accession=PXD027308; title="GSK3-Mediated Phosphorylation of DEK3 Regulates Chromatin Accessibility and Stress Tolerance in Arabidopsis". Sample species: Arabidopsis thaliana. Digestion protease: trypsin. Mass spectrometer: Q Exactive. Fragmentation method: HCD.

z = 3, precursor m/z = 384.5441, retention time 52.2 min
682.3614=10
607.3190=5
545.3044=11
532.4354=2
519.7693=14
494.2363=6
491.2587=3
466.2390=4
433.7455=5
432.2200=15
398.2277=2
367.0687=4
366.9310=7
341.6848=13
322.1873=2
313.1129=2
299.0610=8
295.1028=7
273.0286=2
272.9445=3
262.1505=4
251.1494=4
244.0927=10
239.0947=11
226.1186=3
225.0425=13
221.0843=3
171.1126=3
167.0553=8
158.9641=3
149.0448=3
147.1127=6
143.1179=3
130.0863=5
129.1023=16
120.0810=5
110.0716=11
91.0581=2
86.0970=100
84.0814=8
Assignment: IGDALHIGGGNK (near certain)
PTMs: none | Chemical formula: C49H82N16O16 | Calculated monoisotopic mass: 1150.6095 Da | Precursor error: +0.9 ppm | Intensity explained: 71% | Measured neutral mass: 1150.610 Da | Residues whose order the peaks leave open: G8-N11
Fragment ions: 86.0970 (immonium L/I); 129.1023 (y1-H2O); 432.2200 (y5); 519.7693 (y11++); 341.6848 (y7++); 110.0716 (immonium H); 545.3044 (y6); 244.0927 (int(GDA)); 682.3614 (y7); 84.0814 (immonium K-NH3); 147.1127 (y1); 433.7455 (y9++); 607.3190 (b6); 130.0863 (y1-NH3); 251.1494 (int(LH)); 171.1126 (b2); 491.2587 (y10++); 143.1179 (a2); 398.2277 (y8++); 322.1873 (int(ALH))